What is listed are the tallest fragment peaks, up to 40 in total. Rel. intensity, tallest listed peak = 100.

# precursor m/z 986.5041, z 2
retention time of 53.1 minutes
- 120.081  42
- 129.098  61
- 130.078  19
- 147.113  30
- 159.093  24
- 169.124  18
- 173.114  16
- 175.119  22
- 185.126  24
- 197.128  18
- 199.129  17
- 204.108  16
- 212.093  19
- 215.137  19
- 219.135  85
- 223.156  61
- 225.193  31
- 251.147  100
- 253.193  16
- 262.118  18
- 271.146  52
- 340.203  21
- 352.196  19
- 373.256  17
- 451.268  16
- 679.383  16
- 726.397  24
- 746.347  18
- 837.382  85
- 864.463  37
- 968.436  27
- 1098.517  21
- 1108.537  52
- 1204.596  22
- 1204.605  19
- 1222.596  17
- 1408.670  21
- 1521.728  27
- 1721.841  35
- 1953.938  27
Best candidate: HLTVLDANPNEYELLCK
Probability: 0.99
Modifications: none
Calculated monoisotopic mass: 1970.9772 Da
Error: +8.4 ppm
Share of listed intensity explained: 35%
Cleavages seen: 8 of 16
Observed mass: 1970.994 Da
Peak identities: 147.113 [y_1+] | 223.156 [a_2+] | 251.147 [b_2+] | 352.196 [b_3+] | 451.268 [b_4+] | 679.383 [b_6+] | 864.463 [b_8+] | 1108.537 [y_9+] | 1204.596 [b_11+] | 1222.596 [y_10+] | 1521.728 [y_13+] | 1721.841 [y_15+]

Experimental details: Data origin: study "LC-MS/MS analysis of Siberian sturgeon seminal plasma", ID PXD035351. The sample material stems from Acipenser baerii. Conditions of this sample: material: seminal plasma; treatment: LH-RH injection. Proteolytic enzyme: trypsin. Mass spectrometer: Orbitrap Exploris 480.